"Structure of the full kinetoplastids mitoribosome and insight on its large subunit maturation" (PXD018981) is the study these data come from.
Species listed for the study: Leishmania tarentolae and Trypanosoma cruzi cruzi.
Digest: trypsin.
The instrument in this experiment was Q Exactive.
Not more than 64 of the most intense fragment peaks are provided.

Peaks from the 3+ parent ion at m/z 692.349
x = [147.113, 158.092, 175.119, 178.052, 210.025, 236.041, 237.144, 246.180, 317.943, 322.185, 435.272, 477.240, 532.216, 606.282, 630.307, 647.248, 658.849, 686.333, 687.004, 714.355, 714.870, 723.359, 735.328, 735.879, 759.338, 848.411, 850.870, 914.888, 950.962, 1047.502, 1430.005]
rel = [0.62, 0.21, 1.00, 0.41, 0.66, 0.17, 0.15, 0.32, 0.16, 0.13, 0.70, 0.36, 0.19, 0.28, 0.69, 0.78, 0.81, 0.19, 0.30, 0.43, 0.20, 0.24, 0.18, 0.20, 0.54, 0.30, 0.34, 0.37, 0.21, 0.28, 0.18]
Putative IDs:
- MGLRGDELRAQLEESQSR - 90%
Modified residues: none; Molecular formula: C83H143N29O31S; Intensity explained: 51%; Cleavages seen: 8 of 17; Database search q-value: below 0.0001; Source protein: Uncharacterized protein (LtaPh_3618400, A0A640KW77); Organism: Leishmania tarentolae; Measured neutral mass: 2074.025 Da; Order not shown by the fragments: M1-D6, L8-R9, A10-Q11, S15-S17
Annotated peaks:
y1 +R: 175.12
y4 +SQS: 477.24
y5 +E: 606.28
y6 +E: 735.33
y7 +L: 848.41
y9 +AQ: 1047.50
y11++ +LR: 658.85
y12++ +E: 723.36
b6: 630.31
b7 +E: 759.34
b17++: 950.96
y1-NH3: 158.09
y12-H2O++: 714.36
y12-NH3++: 714.87
prec-H2O+++: 686.33